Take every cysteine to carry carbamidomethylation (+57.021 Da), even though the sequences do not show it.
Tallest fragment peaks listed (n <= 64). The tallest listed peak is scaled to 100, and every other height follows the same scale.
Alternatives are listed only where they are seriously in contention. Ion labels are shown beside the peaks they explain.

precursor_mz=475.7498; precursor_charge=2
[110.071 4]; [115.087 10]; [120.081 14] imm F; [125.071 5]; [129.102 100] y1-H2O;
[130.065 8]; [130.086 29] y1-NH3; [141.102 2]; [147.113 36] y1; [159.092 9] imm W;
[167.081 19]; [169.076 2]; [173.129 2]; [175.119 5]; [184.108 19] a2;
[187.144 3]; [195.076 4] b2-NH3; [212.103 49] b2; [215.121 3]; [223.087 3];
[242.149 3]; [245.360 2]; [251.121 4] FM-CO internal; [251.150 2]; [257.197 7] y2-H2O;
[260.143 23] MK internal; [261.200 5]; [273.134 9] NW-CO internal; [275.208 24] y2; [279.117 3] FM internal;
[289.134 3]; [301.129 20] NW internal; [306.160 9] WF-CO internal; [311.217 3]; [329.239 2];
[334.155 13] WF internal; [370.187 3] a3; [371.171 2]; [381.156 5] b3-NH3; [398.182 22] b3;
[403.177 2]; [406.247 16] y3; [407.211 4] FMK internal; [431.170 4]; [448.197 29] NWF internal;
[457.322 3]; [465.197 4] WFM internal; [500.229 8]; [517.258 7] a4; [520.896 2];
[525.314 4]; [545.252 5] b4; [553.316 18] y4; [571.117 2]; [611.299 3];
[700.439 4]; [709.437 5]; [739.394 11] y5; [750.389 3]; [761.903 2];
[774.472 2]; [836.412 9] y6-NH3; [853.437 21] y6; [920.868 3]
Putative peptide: PNWFMKK
Probability: 99%
PTMs: none
Elemental formula: C46H67N11O9S
Error: +0.7 ppm
Explained intensity: 79%
Bond coverage: 6 of 6
Organism: Homo sapiens
Order taken from the database: none

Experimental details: The sample is from Homo sapiens. Fragmentation method: HCD.